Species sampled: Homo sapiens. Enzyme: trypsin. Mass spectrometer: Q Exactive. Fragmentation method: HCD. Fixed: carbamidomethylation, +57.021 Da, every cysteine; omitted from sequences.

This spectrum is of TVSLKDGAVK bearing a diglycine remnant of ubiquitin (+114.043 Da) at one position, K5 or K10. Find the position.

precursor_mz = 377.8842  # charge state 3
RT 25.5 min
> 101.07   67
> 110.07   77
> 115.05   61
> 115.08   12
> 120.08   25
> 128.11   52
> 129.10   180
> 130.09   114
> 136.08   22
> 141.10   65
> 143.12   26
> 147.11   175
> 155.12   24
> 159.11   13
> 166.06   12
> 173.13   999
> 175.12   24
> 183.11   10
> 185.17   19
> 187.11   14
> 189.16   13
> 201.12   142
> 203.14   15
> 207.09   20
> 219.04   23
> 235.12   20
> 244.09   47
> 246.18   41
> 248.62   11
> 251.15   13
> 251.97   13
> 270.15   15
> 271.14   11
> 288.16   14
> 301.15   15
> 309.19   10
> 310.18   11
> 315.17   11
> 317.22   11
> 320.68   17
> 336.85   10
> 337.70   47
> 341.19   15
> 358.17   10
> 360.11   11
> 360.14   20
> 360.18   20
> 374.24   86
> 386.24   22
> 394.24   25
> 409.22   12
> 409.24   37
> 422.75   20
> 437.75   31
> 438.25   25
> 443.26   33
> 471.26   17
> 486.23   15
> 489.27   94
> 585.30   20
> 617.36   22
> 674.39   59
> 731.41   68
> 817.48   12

Take y1 at 147.11, y4 at 374.24 and y5 at 489.27: this evidence fits K5 and not K10. The modification is assigned to K5: TVSLK[GG]DGAVK.

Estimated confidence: secure
Assigned peaks:
* 129.10 = y1-H2O
* 130.09 = y1-NH3
* 147.11 = y1
* 159.11 = y3(2+)
* 173.13 = a2
* 183.11 = b2-H2O
* 187.11 = int(VS)
* 201.12 = b2
* 244.09 = int(DGA)
* 246.18 = y2
* 270.15 = b3-H2O
* 288.16 = b3
* 317.22 = y3
* 358.17 = int(K[GG]D)
* 374.24 = y4
* 422.75 = y7(2+)
* 443.26 = int(SLK[GG])
* 471.26 = y5-H2O
* 486.23 = int(K[GG]DGA)
* 489.27 = y5
* 731.41 = y6